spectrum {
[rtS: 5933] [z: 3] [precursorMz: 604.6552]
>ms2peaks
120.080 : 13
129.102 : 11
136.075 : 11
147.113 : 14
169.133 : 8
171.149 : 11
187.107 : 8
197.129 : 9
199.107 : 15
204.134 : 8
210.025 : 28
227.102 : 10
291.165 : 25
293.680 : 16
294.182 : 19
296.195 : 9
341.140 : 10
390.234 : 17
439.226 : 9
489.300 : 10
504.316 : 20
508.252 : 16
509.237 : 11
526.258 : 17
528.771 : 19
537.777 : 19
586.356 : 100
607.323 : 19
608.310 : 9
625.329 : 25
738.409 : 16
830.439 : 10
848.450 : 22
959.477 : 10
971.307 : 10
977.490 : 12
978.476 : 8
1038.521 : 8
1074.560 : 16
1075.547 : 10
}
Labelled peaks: 147.11: y1 +K, 294.18: y2 +F, 204.13: y3 2+ +L, 504.32: y4 +P, 848.45: y8, 977.49: y9 +E, 537.78: y10 2+ +P, 526.26: b5, 625.33: b6 +V, 738.41: b7 +L, 129.10: y1-H2O, 390.23: y3-NH3, 830.44: y8-H2O, 959.48: y9-H2O, 528.77: y10-H2O 2+, 341.14: b3-NH3, 439.23: b4-H2O, 508.25: b5-H2O, 509.24: b5-NH3, 607.32: b6-H2O, 608.31: b6-NH3, 199.11: internal-TP, 227.10: internal-PE, 120.08: F immonium
Best candidate: QTQVS[Dehydrated]VLPEGGETPLFK
Posterior probability: 70%
Other contenders: QT[Dehydrated]QVSVLPEGGETPLFK - 15%
The doubt is over which residue is modified.
Observed mass: 1810.944 Da

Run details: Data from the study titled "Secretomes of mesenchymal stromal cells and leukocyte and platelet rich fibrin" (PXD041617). Sample species: Homo sapiens. Proteins were cut into peptides with trypsin. Which instrument and fragmentation? LTQ Orbitrap Elite and HCD.